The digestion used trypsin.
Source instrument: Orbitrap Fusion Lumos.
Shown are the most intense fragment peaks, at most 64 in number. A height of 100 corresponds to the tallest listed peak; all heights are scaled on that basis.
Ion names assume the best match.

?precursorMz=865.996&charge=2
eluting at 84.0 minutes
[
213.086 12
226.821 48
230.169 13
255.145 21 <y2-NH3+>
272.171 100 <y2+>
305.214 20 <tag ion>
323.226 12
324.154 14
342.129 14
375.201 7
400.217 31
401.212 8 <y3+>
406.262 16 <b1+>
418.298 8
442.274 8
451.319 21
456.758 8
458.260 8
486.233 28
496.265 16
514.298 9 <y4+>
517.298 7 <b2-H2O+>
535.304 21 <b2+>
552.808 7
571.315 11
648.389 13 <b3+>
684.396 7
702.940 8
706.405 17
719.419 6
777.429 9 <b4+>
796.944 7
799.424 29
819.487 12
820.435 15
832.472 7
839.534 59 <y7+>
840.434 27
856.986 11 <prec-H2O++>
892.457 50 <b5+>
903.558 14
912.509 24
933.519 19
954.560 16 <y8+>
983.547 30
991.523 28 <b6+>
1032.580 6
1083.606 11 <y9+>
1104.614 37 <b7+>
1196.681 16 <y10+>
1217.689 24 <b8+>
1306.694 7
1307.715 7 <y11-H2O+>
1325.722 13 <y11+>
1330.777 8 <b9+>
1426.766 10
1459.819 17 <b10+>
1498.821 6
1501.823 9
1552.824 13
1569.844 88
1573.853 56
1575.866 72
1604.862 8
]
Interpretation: (+304.21)-TEIEDVLILEPR
Match probability: 99%
Modified residues: a TMTpro tag on the N-terminus | Formula: C71[13C]7H132N16[15N]2O25 | Monoisotopic mass: 1729.9787 Da | Share of listed intensity explained: 40% | Measured neutral mass: 1729.977 Da | Residues the ladder does not order: P11-R12